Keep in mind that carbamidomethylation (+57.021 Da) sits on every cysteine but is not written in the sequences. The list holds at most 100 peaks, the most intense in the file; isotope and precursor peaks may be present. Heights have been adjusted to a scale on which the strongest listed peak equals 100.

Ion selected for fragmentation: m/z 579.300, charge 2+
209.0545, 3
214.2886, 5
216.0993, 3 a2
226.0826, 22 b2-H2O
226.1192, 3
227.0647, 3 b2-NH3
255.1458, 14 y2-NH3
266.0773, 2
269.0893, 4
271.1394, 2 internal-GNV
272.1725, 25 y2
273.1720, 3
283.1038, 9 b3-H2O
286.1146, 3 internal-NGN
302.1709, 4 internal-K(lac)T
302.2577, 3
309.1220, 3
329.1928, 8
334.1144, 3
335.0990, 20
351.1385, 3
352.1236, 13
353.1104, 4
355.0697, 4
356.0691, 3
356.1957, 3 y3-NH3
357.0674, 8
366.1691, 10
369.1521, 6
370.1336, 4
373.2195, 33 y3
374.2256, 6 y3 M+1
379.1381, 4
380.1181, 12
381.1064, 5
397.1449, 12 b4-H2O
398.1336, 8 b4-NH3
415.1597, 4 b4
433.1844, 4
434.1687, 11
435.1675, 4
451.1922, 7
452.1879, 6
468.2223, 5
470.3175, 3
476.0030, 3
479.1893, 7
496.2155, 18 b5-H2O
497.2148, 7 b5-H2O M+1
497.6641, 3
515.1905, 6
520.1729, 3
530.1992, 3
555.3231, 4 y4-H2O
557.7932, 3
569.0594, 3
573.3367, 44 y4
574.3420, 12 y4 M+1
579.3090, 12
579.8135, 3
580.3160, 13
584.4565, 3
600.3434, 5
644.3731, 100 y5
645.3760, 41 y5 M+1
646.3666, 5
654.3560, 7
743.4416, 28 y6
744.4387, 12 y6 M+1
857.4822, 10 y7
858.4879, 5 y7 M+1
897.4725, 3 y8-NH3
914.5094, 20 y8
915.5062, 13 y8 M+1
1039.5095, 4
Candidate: ENGNVAK(lac)TPR (confidence 75%) / something unlisted (confidence 25%)
Precursor neutral mass: 1156.585 Da

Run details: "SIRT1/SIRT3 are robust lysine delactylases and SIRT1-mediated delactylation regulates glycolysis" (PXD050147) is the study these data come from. Organism of origin: Homo sapiens. The sample was digested using trypsin. Spectra were recorded on Q Exactive HF using HCD fragmentation.